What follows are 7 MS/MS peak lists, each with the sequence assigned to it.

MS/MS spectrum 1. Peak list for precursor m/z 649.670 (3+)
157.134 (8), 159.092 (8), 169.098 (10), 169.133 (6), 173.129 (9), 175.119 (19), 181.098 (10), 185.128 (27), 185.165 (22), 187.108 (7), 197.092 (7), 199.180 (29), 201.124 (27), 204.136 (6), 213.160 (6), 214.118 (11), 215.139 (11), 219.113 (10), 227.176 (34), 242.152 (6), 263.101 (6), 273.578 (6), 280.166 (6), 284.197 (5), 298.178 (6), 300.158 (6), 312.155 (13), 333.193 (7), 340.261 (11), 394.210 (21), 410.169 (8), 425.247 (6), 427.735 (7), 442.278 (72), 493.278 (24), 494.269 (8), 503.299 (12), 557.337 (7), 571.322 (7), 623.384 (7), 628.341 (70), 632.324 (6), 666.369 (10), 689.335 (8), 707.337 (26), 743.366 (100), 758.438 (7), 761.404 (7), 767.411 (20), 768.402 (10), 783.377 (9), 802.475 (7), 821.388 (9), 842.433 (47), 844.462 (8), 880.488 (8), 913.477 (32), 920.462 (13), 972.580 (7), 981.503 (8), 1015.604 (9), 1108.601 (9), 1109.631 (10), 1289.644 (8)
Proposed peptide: VNPTVFFDIAVDGEPLGR with an M+1 precursor (90%)
Mods: none | Bond coverage: 9 of 17
Ions assigned:
- 157.134: internal-IA-CO
- 173.129: internal-TV-CO
- 175.119: y1
- 185.128: internal-IA
- 197.092: b2-NH3
- 201.124: internal-TV
- 214.118: b2
- 263.101: internal-FD
- 280.166: internal-PTV-H2O
- 284.197: internal-IAV
- 298.178: internal-PTV
- 300.158: internal-DIA
- 394.210: b4-H2O
- 410.169: internal-FFD
- 425.247: y4-NH3
- 442.278: y4
- 493.278: b5-H2O
- 494.269: b5-NH3
- 571.322: y5
- 628.341: y6
- 707.337: internal-PTVFFD
- 743.366: y7
- 842.433: y8
- 913.477: y9
- 920.462: b8

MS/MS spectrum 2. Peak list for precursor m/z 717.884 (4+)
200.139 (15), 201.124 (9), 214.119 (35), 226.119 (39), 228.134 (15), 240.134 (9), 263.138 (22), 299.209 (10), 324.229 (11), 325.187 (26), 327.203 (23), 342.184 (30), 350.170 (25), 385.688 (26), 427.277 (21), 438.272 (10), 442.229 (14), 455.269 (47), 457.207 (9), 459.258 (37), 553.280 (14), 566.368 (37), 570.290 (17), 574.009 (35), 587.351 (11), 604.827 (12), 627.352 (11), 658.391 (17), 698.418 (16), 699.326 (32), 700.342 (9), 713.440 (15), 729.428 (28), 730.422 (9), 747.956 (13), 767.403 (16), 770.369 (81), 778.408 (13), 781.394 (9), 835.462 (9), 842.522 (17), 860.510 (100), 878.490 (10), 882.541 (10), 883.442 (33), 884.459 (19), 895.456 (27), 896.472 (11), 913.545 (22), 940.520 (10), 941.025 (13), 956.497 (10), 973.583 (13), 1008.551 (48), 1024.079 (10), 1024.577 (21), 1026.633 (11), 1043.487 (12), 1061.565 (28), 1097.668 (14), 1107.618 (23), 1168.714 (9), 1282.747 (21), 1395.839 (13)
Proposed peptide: [+42.0106]-M[+15.9949]SASQLEALC[+57.0215]PQVINAALALAAKPQSK (90%)
Mods: acetylation on the N-terminus, oxidation on M1 and carbamidomethylation on C10 | Bond coverage: 13 of 26
Ions assigned:
- 325.187: internal-PQV
- 327.203: internal-VIN
- 438.272: internal-PQVI
- 442.229: y4-NH3
- 459.258: y4
- 574.009: y17^3+
- 587.351: y5
- 627.352: y18^3+
- 658.391: y6
- 698.418: y14^2+
- 729.428: y7
- 747.956: y15^2+
- 860.510: y17^2+
- 913.545: y9
- 940.520: y18^2+
- 941.025: y18^2+ isotope
- 1024.079: y20-NH3^2+
- 1024.577: y20-NH3^2+ isotope
- 1026.633: y10
- 1097.668: y11
- 1168.714: y12
- 1282.747: y13
- 1395.839: y14

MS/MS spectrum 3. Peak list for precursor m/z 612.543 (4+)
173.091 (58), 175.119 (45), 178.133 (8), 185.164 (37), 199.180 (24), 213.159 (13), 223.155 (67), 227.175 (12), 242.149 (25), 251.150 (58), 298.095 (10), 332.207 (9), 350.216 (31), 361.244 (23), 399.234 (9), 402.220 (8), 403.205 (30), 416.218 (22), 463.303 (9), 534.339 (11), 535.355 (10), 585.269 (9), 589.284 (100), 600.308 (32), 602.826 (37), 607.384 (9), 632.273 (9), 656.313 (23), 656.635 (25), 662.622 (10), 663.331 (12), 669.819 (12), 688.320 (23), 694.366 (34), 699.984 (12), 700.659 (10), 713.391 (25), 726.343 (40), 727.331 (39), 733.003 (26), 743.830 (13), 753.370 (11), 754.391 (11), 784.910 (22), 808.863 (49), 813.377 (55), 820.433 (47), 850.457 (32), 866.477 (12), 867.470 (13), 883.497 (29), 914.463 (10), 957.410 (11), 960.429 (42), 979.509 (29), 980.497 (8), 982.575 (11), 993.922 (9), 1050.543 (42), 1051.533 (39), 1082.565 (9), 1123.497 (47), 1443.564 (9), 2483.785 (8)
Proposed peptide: HLVLAC[+57.0215]HYDSKYFSHWNNR (99%)
Mods: carbamidomethylation on C6 | Bond coverage: 15 of 18
Ions assigned:
- 175.119: y1
- 185.164: internal-LV-CO
- 213.159: internal-LV
- 223.155: a2
- 251.150: b2
- 298.095: internal-C[+57.0215]H
- 332.207: b3-H2O
- 350.216: b3
- 403.205: y3
- 416.218: b7^2+
- 463.303: b4
- 534.339: b5
- 585.269: y13^3+
- 589.284: y4
- 669.819: y10^2+
- 694.366: b6
- 699.984: y16^3+
- 726.343: y5
- 727.331: y11^2+
- 733.003: y17^3+
- 808.863: y12^2+
- 813.377: y6
- 957.410: y14^2+
- 960.429: y7
- 1123.497: y8

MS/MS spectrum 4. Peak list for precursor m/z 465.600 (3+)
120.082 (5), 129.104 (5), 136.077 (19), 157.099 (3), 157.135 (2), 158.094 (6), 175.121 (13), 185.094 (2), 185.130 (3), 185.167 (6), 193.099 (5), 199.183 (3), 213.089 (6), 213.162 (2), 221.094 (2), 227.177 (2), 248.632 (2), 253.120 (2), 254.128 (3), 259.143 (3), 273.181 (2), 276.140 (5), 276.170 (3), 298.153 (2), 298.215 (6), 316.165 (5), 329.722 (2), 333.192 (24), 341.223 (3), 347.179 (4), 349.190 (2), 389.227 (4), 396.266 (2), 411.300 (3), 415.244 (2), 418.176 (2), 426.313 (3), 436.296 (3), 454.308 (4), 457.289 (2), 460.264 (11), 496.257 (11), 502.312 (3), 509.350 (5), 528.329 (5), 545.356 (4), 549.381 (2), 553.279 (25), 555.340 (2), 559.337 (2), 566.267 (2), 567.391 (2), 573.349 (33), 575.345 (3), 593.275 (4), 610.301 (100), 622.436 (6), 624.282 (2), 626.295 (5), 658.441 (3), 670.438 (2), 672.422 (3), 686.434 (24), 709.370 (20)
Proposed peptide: M[+15.9949]KALILVGGYGTR (98%)
Mods: oxidation on M1 | Bond coverage: 11 of 12
Ions assigned:
- 129.104: internal-VG-CO
- 136.077: immonium Y
- 157.099: internal-VG
- 157.135: internal-AL-CO
- 158.094: y1-NH3
- 175.121: y1
- 185.130: internal-AL
- 185.167: internal-LV-CO
- 193.099: internal-GY-CO
- 199.183: internal-LI-CO
- 213.162: internal-LV
- 221.094: internal-GY
- 227.177: internal-LI
- 248.632: y4^2+
- 259.143: y2-NH3
- 276.140: b2
- 276.170: y2
- 298.215: internal-ALI
- 316.165: y3-NH3
- 333.192: y3
- 347.179: b3
- 396.266: b4-CH4SO
- 411.300: internal-ALIL
- 426.313: internal-KALI
- 460.264: b4
- 496.257: y4
- 509.350: b5-CH4SO
- 545.356: a5
- 553.279: y5
- 555.340: b5-H2O
- 573.349: b5
- 593.275: y6-NH3
- 610.301: y6
- 622.436: b6-CH4SO
- 658.441: a6
- 686.434: b6
- 709.370: y7

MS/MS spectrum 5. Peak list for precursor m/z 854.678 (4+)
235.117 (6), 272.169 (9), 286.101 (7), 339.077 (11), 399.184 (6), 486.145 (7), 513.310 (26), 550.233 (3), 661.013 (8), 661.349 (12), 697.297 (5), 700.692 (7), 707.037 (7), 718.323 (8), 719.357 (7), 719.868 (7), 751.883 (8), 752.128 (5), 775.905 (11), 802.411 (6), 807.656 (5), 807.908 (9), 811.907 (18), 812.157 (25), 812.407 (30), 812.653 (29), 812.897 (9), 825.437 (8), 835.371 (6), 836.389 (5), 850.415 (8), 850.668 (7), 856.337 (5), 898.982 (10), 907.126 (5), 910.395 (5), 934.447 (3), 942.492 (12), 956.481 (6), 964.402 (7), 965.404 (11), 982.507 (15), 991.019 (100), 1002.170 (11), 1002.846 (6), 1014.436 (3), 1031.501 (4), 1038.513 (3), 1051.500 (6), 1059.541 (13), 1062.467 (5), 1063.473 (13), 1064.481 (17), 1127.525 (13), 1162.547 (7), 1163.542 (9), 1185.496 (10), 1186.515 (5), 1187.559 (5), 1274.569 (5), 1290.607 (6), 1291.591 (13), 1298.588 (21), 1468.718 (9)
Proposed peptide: GNPGSHFC[+57.0215]GGTLIHPSFVLTAAHC[+57.0215]LRDIPQR (90%)
Mods: carbamidomethylation on C8 and carbamidomethylation on C24 | Bond coverage: 13 of 30
Ions assigned:
- 513.310: y4
- 550.233: b6
- 661.013: y17^3+
- 661.349: y17^3+ isotope
- 697.297: b7
- 718.323: b14^2+
- 719.357: y12^2+
- 775.905: y13^2+
- 811.907: y29^4+
- 812.157: y29^4+ isotope
- 812.407: y29^4+ 2nd isotope
- 812.653: y29^4+ 3rd isotope
- 825.437: y14^2+
- 850.415: p-NH3^4+
- 850.668: p-NH3^4+ isotope
- 898.982: y15^2+
- 907.126: y24^3+
- 942.492: y16^2+
- 982.507: y17-NH3^2+
- 991.019: y17^2+
- 1031.501: b20-H2O^2+
- 1038.513: b29^3+
- 1059.541: y18^2+
- 1185.496: b12
- 1298.588: b13

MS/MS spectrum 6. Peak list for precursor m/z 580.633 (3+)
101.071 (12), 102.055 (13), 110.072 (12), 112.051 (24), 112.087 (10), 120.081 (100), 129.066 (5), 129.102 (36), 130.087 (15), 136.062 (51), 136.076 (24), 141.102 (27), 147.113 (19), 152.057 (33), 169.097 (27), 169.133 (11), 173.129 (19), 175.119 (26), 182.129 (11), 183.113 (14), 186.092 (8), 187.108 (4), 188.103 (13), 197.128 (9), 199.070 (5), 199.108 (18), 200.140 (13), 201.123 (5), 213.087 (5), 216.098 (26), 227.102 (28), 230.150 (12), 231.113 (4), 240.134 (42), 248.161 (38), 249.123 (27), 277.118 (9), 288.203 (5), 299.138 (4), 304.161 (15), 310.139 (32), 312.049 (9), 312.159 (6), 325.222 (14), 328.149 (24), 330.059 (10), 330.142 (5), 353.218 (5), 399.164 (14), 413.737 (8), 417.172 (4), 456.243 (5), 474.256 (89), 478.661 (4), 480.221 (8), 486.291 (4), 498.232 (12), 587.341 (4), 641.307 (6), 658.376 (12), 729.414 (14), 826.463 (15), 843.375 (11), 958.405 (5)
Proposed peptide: NTNSVPETAPAAIPETK (99%)
Mods: none | Bond coverage: 10 of 16
Ions assigned:
- 102.055: immonium E
- 129.102: y1-H2O
- 130.087: y1-NH3
- 147.113: y1
- 188.103: a2
- 199.070: b2-NH3
- 216.098: b2
- 230.150: y2-H2O
- 240.134: internal-APA
- 248.161: y2
- 310.139: internal-PET-H2O
- 328.149: internal-PET
- 330.142: b3
- 353.218: internal-PAAI
- 399.164: b4-H2O
- 413.737: y8^2+
- 417.172: b4
- 456.243: y4-H2O
- 474.256: y4
- 498.232: b5-H2O
- 587.341: y5
- 658.376: y6
- 729.414: y7
- 826.463: y8

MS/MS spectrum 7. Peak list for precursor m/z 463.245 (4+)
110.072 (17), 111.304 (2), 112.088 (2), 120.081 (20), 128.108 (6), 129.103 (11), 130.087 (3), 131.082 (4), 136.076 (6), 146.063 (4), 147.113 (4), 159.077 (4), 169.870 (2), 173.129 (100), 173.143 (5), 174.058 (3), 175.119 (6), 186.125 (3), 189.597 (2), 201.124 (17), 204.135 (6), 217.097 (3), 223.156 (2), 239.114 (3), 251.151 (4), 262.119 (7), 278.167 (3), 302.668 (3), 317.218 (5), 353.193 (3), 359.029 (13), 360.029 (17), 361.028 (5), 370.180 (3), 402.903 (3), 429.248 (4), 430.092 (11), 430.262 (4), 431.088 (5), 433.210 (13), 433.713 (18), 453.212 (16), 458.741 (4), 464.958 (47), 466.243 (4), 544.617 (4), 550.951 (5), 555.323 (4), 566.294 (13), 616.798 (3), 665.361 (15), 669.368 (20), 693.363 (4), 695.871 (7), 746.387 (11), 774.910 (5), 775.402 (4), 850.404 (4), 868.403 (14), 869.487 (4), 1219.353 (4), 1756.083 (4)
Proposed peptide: SLTGTARYMSINTHLGK (99%)
Mods: none | Bond coverage: 10 of 16
Ions assigned:
- 110.072: immonium H
- 112.088: immonium R-NH3
- 129.103: y1-H2O
- 130.087: y1-NH3
- 136.076: immonium Y
- 147.113: y1
- 173.129: a2
- 186.125: y2-H2O
- 201.124: b2
- 204.135: y2
- 278.167: y5^2+
- 317.218: y3
- 458.741: p-H2O^4+
- 466.243: internal-INTH
- 555.323: y5
- 669.368: y6
- 695.871: y12^2+
- 746.387: y13^2+
- 774.910: y14^2+
- 869.487: y8

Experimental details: The biological source of the sample is Homo sapiens. The digestion used trypsin. Fragmentation was done with HCD.